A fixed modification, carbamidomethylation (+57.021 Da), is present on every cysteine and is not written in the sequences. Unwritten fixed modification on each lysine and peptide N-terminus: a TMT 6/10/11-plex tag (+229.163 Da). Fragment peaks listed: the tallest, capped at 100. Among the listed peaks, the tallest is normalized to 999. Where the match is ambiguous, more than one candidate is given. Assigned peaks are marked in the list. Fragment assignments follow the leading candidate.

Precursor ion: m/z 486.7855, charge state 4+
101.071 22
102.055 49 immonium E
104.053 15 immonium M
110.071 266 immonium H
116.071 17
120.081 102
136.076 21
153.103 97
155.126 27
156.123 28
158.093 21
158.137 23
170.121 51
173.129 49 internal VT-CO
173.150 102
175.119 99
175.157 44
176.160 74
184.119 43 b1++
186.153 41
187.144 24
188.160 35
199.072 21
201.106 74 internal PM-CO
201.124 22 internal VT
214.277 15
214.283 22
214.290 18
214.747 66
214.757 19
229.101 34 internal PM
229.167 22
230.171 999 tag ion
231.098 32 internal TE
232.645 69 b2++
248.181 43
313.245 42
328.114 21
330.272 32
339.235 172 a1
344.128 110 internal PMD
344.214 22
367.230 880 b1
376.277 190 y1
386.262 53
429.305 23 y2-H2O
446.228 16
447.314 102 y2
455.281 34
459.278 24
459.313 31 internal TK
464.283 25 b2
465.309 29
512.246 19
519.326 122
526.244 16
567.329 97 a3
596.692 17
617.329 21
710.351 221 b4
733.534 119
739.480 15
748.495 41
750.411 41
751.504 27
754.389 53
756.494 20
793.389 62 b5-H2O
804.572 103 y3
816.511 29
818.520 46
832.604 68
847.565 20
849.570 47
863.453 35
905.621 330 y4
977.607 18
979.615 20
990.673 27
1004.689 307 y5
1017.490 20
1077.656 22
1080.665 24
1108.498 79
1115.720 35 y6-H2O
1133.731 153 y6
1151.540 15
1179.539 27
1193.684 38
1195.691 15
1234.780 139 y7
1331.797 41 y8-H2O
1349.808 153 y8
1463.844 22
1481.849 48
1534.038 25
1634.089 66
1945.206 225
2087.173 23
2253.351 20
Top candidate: HPMDTEVTKAK
Confidence: 99%
Modified residues: only the fixed ones
Molecular formula: C77[13C]12H149N18[15N]3O24S
Matched intensity: 63%
Bonds covered: 10 of 10
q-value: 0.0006
Species: Homo sapiens
Order not shown by the fragments: none

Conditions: Taxon: Homo sapiens. Conditions of this sample: strain: iPSC line with NKX2-1 GFP and SFTPC tdTomato reporters; material: iPSC-derived alveolar epithelial type 2 cells; genotype: doxycycline-inducible KRAS G12D in AAVS1; extract: whole proteome; tmt mix: doxycycline vs vehicle. The protease used was trypsin. For these measurements the instrument was Q Exactive HF-X. Note that fragments of known charge are reported as if singly charged.